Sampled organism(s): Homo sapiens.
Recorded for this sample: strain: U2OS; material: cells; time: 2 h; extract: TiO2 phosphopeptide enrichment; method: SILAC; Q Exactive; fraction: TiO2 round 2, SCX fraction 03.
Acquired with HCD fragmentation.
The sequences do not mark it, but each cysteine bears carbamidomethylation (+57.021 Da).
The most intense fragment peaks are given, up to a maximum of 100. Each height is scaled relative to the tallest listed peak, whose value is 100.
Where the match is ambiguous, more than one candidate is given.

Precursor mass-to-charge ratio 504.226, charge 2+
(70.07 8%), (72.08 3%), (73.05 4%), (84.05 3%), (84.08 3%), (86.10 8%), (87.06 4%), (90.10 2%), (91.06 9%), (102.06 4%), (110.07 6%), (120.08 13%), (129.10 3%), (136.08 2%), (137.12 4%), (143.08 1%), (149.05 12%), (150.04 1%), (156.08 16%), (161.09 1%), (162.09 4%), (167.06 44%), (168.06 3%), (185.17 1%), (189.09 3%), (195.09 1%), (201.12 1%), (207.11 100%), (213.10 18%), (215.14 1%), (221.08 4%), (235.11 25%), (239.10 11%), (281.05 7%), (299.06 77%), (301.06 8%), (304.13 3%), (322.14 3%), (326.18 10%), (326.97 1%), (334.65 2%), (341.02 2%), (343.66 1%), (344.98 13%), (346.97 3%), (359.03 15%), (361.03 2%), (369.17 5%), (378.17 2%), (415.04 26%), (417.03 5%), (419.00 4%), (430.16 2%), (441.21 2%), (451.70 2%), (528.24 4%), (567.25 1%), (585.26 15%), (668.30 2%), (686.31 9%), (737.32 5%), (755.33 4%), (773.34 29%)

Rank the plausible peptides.
SFSTGSDLGH
Probability: 99%

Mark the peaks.
156.08 -> y1; 213.10 -> y2; 326.18 -> y3; 441.21 -> y4; 528.24 -> y5; 585.26 -> y6; 686.31 -> y7; 343.66 -> y7++; 773.34 -> y8; 235.11 -> b2; 322.14 -> b3; 195.09 -> y2-H2O; 567.25 -> y6-H2O; 668.30 -> y7-H2O; 334.65 -> y7-H2O++; 755.33 -> y8-H2O; 378.17 -> y8-H2O++; 451.70 -> y9-H2O++; 304.13 -> b3-H2O; 207.11 -> a2; 161.09 -> int(ST-CO); 189.09 -> int(ST); 86.10 -> imm(L/I); 110.07 -> imm(H); 120.08 -> imm(F)

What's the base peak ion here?
m/z 207.11 is due to a2, that is, the first 2 residues (SF), charge 1+, minus CO.

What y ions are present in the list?
y1, y2, y3, y4, y5, y6, y7 and y8.